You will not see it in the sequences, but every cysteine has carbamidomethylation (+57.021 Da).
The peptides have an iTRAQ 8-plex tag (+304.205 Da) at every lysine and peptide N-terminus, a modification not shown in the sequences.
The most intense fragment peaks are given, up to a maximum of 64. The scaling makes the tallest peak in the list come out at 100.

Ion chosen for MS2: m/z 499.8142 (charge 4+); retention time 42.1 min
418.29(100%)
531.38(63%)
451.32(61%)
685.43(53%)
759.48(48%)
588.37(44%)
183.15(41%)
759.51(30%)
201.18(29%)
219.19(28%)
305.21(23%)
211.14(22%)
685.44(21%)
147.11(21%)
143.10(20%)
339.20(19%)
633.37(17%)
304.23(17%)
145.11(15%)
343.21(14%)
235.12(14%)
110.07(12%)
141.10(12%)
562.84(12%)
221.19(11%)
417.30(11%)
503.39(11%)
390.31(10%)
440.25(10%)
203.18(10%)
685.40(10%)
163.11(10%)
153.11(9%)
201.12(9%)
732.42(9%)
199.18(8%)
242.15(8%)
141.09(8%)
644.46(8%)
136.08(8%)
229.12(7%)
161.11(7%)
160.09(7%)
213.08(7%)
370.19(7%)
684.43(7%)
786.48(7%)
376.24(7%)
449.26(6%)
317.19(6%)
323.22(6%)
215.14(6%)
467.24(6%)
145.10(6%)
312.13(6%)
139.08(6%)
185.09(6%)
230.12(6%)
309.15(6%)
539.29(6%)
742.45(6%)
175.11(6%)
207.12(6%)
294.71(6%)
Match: LLLDIPLQTPHK (secure, 99%)
Mods: only the fixed ones | Calculated monoisotopic mass: 1995.2342 Da | Bonds covered: 9 of 11 | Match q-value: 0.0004 | Protein match: E3 SUMO-protein ligase RanBP2 (Ranbp2, Q9ERU9) | Protein positions: 1982-1993 | Neutral mass: 1995.228 Da | Residues the ladder does not order: P6-Q8
Labelled peaks:
- immonium H, 110.07
- int. IP-CO, 183.15
- int. PH-CO, 207.12
- int. IP, 211.14
- int. LD, 229.12
- int. PH, 235.12
- int. LQ, 242.15
- int. PLQ, 339.20
- y3++, 343.21
- a1, 390.31
- b1, 418.29
- int. PLQT, 440.25
- y5-NH3++, 449.26
- y1, 451.32
- a2, 503.39
- b2, 531.38
- y7++, 562.84
- y2, 588.37
- b3, 644.46
- y3, 685.43
- b4, 759.48
- y4, 786.48

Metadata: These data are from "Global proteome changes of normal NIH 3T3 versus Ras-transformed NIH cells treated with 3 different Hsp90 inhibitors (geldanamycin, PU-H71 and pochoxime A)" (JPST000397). Derived from Mus musculus. Recorded for this sample: material: cultured fibroblast cells; time: 24 h treatment; medium: DMEM with 10% fetal bovine serum; mixed in run: normal NIH-3T3 and Ras-transformed NIH-3T3 cells treated with vehicle (DMSO), geldanamycin, PU-H71 or pochoxime A. Digestion enzyme: trypsin. Data acquired on TripleTOF 5600.